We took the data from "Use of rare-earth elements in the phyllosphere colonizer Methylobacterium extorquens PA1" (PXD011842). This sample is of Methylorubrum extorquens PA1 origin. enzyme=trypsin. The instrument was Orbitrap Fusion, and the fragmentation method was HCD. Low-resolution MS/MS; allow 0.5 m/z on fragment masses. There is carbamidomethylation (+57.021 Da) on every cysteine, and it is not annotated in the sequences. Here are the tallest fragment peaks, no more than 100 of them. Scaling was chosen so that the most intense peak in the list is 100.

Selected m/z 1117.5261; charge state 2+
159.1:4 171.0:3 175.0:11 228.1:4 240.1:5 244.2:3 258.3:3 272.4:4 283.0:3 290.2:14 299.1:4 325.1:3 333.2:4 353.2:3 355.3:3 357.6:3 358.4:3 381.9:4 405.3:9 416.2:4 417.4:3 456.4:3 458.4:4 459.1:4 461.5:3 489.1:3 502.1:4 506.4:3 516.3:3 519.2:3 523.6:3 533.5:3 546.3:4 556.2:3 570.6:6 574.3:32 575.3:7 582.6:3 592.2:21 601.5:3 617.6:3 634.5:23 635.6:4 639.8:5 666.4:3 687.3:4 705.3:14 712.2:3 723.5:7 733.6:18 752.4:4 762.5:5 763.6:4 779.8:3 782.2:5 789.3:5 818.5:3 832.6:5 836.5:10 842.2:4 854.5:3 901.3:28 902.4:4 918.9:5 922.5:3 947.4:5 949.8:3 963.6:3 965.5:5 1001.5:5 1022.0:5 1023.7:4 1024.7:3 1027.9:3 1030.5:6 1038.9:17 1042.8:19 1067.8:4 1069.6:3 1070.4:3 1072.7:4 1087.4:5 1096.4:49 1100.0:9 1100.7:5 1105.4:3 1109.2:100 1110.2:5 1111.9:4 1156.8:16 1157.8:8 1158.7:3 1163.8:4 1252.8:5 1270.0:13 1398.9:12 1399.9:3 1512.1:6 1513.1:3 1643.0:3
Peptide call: (carb)-DCDGTMLEINPLVVTKDDR (prob. 85%); alternatively something unlisted (prob. 15%)
Mods: carbamylation on the N-terminus; Calculated mass: 2233.0355 Da; Explained intensity: 45%; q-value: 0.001; Source protein: Succinate--CoA ligase [ADP-forming] subunit beta (mtkA, A0A1S1P402); Precursor neutral mass: 2233.038 Da; Residues the ladder does not order: C2-D3, G4-T5, P11-L12
Annotated peaks:
175.0,y1
290.2,y2
405.3,y3
533.5,y4
634.5,y5
733.6,y6
832.6,y7
1042.8,y9
1156.8,y10
1270.0,y11
1398.9,y12
1512.1,y13
1643.0,y14
901.3,y16++
1038.9,y18++
159.1,b1
592.2,b5
723.5,b6
836.5,b7
965.5,b8
272.4,y2-H2O
516.3,y4-NH3
1252.8,y11-NH3
416.2,b3-H2O
574.3,b5-H2O
705.3,b6-H2O
818.5,b7-H2O
947.4,b8-H2O
575.3,b5-H2O 13C
1157.8,y10 13C
1399.9,y12 13C
1513.1,y13 13C